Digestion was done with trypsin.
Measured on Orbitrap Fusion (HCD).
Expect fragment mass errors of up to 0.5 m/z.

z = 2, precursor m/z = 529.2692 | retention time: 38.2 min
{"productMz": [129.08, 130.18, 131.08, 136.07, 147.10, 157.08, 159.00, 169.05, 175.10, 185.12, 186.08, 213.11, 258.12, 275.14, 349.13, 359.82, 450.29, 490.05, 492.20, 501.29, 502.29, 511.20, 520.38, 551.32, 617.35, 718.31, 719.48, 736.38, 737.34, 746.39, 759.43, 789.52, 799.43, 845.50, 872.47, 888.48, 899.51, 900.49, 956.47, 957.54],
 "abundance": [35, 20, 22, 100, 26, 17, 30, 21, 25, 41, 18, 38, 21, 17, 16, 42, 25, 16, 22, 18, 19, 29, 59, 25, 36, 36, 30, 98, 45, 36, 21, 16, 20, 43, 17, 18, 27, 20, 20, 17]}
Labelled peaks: 147.10 = y1+ +K, 275.14 = y2+ +Q, 551.32 = y4+ +YL, 736.38 = y6+ +GQ, 899.51 = y7+ +Y, 450.29 = y7++, 956.47 = y8+ +G, 159.00 = b2+ +TG, 129.08 = y1-H2O+, 258.12 = y2-NH3+, 131.08 = a2+, 520.38 = precursor-H2O++, 136.07 = Y immonium, 737.34 = y6+ 13C, 900.49 = y7+ 13C
Call: TGYGQYLQK
Match probability: 0.99
Modifications: none; Calculated mass: 1056.5240 Da; Mass error: -0.2 ppm; Matched intensity: 48%; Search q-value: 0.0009; Precursor neutral mass: 1056.524 Da; Order not shown by the fragments: G4-Q5, Y6-L7